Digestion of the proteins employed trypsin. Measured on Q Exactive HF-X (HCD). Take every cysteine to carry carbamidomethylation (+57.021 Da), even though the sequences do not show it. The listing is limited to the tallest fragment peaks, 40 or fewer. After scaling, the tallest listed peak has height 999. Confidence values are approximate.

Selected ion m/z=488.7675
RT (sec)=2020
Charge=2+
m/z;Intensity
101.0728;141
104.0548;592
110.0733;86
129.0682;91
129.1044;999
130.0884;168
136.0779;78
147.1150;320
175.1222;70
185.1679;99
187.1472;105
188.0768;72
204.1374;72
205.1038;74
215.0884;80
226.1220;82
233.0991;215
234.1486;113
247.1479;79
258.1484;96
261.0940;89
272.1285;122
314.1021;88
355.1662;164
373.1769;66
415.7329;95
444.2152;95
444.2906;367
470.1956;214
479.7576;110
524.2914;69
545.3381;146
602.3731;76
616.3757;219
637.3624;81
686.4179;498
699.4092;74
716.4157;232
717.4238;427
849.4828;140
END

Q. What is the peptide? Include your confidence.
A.
#1 GAMTATPLSK	0.99

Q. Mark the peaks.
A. 101.0728 (a2) | 104.0548 (immonium M) | 129.0682 (b2) | 129.1044 (y1-H2O) | 130.0884 (y1-NH3) | 147.1150 (y1) | 234.1486 (y2) | 415.7329 (y8-H2O 2+) | 444.2906 (y4) | 479.7576 (p-H2O 2+) | 545.3381 (y5) | 616.3757 (y6) | 699.4092 (y7-H2O) | 717.4238 (y7)